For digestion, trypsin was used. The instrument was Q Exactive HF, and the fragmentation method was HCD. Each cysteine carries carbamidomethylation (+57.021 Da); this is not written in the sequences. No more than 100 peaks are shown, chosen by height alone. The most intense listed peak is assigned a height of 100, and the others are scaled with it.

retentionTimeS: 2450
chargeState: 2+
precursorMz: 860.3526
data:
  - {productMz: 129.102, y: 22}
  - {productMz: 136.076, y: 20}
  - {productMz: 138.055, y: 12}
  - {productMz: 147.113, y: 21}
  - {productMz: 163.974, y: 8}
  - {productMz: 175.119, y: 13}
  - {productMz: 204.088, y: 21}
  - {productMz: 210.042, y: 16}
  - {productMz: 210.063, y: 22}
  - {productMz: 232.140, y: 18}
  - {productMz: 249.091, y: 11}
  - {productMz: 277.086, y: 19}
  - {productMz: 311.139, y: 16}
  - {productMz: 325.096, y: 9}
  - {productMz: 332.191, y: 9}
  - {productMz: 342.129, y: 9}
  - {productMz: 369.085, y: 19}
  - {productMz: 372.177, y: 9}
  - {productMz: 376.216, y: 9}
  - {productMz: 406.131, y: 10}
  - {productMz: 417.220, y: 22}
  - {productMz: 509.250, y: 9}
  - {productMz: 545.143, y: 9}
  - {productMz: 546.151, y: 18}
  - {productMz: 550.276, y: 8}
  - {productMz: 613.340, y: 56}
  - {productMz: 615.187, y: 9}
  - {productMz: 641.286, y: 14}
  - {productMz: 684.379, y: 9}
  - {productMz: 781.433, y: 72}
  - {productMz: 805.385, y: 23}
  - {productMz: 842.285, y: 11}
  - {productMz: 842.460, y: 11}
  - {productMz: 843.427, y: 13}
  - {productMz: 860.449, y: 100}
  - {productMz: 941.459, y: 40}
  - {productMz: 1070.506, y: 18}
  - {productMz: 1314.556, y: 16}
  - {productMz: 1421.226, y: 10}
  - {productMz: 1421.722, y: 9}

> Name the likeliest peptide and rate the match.
M(+15.99)EEDEECPAPVGQGR
Assignment confidence: almost certain

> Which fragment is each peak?
175.119 y1 +R; 232.140 y2 +G; 417.220 y4 +GQ; 613.340 y6 +PV; 684.379 y7 +A; 781.433 y8 +P; 941.459 y9 +C; 1070.506 y10 +E; 277.086 b2 +M(+15.99)E; 406.131 b3 +E; 342.129 b3-CH4SO; 249.091 a2

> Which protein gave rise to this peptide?
DIOX_N domain-containing protein (lin-40, O61907, Caenorhabditis elegans), residues 136 to 150.

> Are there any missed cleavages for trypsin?
There are none.